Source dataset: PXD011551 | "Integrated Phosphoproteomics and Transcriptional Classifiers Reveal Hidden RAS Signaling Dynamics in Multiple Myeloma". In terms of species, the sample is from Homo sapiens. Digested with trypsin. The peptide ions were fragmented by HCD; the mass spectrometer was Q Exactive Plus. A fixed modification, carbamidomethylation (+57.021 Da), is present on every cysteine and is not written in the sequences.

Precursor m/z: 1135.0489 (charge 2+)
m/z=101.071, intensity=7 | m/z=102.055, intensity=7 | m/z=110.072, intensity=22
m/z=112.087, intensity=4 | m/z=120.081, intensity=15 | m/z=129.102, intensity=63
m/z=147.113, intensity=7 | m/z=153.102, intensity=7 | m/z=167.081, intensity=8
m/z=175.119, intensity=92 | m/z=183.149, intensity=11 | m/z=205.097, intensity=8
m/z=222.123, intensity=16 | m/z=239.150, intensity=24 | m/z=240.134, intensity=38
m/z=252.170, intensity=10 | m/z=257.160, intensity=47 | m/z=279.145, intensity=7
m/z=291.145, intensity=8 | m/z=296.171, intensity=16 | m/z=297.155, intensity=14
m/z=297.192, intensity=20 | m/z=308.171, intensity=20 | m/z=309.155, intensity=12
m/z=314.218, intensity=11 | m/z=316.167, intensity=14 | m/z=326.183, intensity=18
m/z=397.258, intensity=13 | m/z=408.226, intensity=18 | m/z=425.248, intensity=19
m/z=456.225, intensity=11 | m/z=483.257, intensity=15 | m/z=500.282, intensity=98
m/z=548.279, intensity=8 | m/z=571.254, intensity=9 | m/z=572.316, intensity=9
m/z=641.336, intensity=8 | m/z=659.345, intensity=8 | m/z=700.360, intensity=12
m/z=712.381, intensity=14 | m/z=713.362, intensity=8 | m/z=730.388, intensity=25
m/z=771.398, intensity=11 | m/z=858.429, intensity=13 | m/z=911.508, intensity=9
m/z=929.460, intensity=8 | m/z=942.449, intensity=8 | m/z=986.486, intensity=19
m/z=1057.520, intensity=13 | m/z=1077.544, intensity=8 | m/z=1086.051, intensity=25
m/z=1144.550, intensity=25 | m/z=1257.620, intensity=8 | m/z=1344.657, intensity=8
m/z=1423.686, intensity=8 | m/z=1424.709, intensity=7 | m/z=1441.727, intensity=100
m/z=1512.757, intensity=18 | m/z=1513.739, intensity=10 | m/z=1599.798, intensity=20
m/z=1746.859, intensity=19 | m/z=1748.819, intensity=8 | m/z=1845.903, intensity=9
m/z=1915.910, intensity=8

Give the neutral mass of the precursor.
2268.083 Da = 2 × (m/z − 1.00728).

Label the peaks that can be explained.
ion	m/z
Imm-Q	101.071
Imm-E	102.055
Imm-R-NH3	112.087
Imm-F	120.081
y1	175.119
b2-H2O	239.150
b2-NH3	240.134
b2	257.160
b3-H3PO4	326.183
b4-H3PO4	425.248
y4-NH3	483.257
y4	500.282
b5-H3PO4	572.316
b6-H3PO4	659.345
y6	700.360
b7-H3PO4	730.388
y7	771.398
y8	858.429
y9	929.460
y10	986.486
y11	1057.520
precursor-H3PO4(2+)	1086.051
y12	1144.550
y13	1257.620
y14	1344.657
y15-NH3	1424.709
y15	1441.727
y16	1512.757
y17	1599.798
y18	1746.859
y19	1845.903

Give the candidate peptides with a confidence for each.
KQS(+79.97)VFSAPSLSAGASAAEPLDR
Reliability: 99%

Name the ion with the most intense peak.
Ion: y15. m/z: 1441.727. Corresponds to the last 15 residues (PSLSAGASAAEPLDR), charge 1+.

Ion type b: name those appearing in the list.
b2.